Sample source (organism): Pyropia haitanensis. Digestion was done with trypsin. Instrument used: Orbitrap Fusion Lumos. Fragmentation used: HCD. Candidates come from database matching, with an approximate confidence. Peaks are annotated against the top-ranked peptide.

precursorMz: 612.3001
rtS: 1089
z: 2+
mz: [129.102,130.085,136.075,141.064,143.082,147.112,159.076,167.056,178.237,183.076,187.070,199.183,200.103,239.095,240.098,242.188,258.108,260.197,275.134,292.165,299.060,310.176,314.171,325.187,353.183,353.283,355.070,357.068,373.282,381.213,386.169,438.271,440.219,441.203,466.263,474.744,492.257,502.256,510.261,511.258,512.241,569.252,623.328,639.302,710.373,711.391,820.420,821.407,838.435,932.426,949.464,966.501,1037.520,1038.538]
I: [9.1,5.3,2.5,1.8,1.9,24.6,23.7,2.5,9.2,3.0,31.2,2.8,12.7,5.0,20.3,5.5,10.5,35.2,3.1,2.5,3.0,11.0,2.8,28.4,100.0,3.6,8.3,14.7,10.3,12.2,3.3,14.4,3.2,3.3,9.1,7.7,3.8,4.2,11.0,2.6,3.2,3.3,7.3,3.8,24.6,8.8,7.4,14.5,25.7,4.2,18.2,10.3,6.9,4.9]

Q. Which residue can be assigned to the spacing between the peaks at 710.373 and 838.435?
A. Taking the difference yields 128.062, in agreement with glutamine (Q), residue mass 128.059.

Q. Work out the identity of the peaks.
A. b(2) at 187.070 | y(7) at 838.435 | y(6) at 710.373 | y(1) at 147.112 | a(2) at 159.076 | b(3)-H2O at 240.098 | y(8)-NH3 at 949.464 | y(7)-NH3 at 821.407 | int(AQ) at 200.103 | y(3) at 381.213 | y(2) at 310.176 | y(4) at 510.261 | b(3) at 258.108 | y(8) at 966.501 | y(1)-H2O at 129.102 | y(8)-H2O++ at 474.744 | y(7)-H2O at 820.420 | y(5) at 623.328 | y(9) at 1037.520 | y(1)-NH3 at 130.085 | b(4) at 386.169 | int(LEA) at 314.171 | y(2)-H2O at 292.165 | immonium Y at 136.075 | int(AA) at 143.082

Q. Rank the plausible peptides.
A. DAAQQSLEAYK, very strong, 99%

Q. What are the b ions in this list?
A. b2, b3 and b4.

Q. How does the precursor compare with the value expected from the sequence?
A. The error is +2.2 ppm relative to the theoretical m/z of 612.2988.

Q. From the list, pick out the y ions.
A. y1, y2, y3, y4, y5, y6, y7, y8 and y9.

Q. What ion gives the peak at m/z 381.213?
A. m/z: 381.213 | Ion: y(3) | Description: the last 3 residues (AYK), charge 1+